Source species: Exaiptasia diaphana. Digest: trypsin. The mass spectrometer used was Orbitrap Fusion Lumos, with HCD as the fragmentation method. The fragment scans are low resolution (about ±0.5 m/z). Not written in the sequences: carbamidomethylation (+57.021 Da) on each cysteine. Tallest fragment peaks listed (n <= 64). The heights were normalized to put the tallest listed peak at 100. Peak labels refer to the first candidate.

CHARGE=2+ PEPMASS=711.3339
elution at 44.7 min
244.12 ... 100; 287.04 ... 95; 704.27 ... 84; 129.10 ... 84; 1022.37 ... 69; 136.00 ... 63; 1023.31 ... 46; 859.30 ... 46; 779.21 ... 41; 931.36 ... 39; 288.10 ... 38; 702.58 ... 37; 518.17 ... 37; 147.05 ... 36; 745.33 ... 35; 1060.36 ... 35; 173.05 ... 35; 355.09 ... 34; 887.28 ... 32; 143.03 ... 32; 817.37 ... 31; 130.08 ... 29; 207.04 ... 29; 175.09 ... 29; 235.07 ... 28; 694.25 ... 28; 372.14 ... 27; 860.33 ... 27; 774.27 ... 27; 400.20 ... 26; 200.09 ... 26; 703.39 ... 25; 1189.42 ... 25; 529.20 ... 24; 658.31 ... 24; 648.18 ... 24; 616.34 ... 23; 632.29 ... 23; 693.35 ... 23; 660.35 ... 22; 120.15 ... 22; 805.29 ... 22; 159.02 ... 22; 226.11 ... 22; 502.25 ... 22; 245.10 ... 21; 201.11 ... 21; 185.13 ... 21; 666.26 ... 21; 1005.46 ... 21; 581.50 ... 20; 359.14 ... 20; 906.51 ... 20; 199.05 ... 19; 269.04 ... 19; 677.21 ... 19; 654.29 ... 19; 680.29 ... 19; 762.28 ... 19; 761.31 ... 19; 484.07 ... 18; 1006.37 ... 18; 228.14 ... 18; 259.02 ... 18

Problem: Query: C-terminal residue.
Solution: Lysine, K.

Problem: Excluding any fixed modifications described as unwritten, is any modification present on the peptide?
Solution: Negative.

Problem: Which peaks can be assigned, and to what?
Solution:
- y1+, 147.05
- y2+, 244.12
- y3+, 359.14
- y5+, 529.20
- y6+, 658.31
- y7+, 745.33
- y8+, 859.30
- y9+, 1022.37
- b2+, 173.05
- b3+, 287.04
- b4+, 400.20
- b6+, 677.21
- y1-H2O+, 129.10
- y2-H2O+, 226.11
- b3-H2O+, 269.04
- a3+, 259.02
- a4+, 372.14
- precursor-H2O++, 702.58
- imm. Y, 136.00
- y8+ 13C, 860.33
- y9+ 13C, 1023.31

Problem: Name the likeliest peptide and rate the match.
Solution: DGNIYNSEGIDPK
How sure: 0.99

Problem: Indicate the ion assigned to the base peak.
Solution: m/z 244.12, ion y2+, the last 2 residues (PK), charge 1+.